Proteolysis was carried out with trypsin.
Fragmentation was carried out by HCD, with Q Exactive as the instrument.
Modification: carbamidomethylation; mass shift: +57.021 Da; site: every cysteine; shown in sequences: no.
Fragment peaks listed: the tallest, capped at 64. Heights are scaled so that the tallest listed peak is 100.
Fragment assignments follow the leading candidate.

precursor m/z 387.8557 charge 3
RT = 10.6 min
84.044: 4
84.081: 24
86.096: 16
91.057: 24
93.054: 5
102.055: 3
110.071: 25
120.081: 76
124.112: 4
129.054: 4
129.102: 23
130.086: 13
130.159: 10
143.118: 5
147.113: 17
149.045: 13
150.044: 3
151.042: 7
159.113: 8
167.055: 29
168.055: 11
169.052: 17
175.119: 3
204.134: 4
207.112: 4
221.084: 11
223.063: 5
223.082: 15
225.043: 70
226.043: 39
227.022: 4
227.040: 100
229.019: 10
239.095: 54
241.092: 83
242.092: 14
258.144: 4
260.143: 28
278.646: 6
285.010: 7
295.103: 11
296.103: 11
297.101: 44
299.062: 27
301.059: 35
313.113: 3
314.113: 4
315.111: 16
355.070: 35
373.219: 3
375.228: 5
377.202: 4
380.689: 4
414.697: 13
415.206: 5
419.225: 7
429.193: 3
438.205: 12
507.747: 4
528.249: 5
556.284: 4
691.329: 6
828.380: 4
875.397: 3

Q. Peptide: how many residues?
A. A total of 10 residues.

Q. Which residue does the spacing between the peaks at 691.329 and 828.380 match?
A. Observed 137.051, residue mass 137.059, matched to histidine (H).

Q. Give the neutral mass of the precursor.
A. Taking the proton mass 1.00728 off the m/z and then multiplying by 3 gives 1160.545 Da.

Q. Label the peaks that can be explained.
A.
y1 +K 147.113
y3 +TE 377.202
y6 +NAE 691.329
y7 +H 828.380
y7²⁺ 414.697
y9²⁺ +SV 507.747
y1-H2O 129.102
y1-NH3 130.086
y2-H2O 258.144
a2 207.112
imm(E-H2O) 84.044
imm(K-NH3) 84.081
imm(E) 102.055
imm(H) 110.071
imm(F) 120.081

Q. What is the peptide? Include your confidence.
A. FSVHNAETEK
Certainty: 0.99
Other candidates: none close

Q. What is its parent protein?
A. Mannosylglycoprotein endo-beta-mannosidase (EBM, Q75W54, Arabidopsis thaliana), residues 879 to 888; number of other genes with the same peptide: 2.